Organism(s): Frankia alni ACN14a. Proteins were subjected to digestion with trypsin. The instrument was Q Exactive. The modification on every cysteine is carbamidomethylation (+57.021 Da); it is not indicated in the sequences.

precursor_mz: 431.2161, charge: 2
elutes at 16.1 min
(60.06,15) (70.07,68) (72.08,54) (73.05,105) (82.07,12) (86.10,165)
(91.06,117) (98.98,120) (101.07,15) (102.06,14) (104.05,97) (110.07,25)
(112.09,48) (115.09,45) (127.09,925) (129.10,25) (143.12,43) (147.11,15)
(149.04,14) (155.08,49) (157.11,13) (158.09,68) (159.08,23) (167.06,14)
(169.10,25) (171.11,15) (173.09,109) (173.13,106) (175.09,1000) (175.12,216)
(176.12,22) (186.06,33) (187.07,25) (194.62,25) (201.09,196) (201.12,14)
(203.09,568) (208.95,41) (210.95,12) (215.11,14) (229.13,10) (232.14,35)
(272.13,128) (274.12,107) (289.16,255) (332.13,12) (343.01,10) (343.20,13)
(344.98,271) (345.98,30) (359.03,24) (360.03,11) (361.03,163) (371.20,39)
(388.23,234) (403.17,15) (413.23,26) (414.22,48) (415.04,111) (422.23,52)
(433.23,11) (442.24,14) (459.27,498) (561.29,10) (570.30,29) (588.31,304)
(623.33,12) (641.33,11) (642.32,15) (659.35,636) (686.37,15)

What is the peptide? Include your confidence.
1) AMAEAVGGR	99%

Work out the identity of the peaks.
| m/z | ion |
|---|---|
| 175.09 | a2 |
| 659.35 | y7 |
| 203.09 | b2 |
| 459.27 | y5 |
| 588.31 | y6 |
| 289.16 | y3 |
| 388.23 | y4 |
| 175.12 | y1 |
| 201.09 | internal-AE |
| 272.13 | internal-AEA |
| 173.09 | internal-AE-CO |
| 274.12 | b3 |
| 104.05 | immonium M |
| 158.09 | y1-NH3 |
| 72.08 | immonium V |
| 112.09 | immonium R-NH3 |
| 143.12 | internal-AV-CO |
| 371.20 | y4-NH3 |
| 232.14 | y2 |
| 570.30 | y6-H2O |
| 194.62 | y4++ |
| 403.17 | b4 |
| 642.32 | y7-NH3 |
| 171.11 | internal-AV |
| 102.06 | immonium E |
| 442.24 | y5-NH3 |
| 215.11 | y2-NH3 |
| 157.11 | y1-H2O |
| 332.13 | internal-MAE |
| 641.33 | y7-H2O |

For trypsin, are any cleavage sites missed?
No.

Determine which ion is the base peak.
m/z: 175.09 | Ion: a2 | Description: the first 2 residues (AM), charge 1+, minus CO